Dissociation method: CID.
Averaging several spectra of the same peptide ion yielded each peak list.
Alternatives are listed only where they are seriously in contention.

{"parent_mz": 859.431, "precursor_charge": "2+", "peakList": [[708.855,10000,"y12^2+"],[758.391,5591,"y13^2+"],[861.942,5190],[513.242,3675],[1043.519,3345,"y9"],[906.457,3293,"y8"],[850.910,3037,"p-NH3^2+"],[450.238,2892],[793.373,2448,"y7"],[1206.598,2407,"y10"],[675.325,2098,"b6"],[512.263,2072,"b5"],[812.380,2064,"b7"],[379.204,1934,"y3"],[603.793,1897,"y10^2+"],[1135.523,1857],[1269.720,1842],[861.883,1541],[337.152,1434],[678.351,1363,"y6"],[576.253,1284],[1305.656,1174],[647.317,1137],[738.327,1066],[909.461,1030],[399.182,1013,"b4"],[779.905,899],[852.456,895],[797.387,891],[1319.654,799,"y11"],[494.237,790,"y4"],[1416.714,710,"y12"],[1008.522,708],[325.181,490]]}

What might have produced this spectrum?
SDVPLYHLDAIDFGR (prob. 0.99)

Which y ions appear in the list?
y3, y4, y6, y7, y8, y9, y10, y11, y12 and y13.

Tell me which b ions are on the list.
b4, b5, b6 and b7.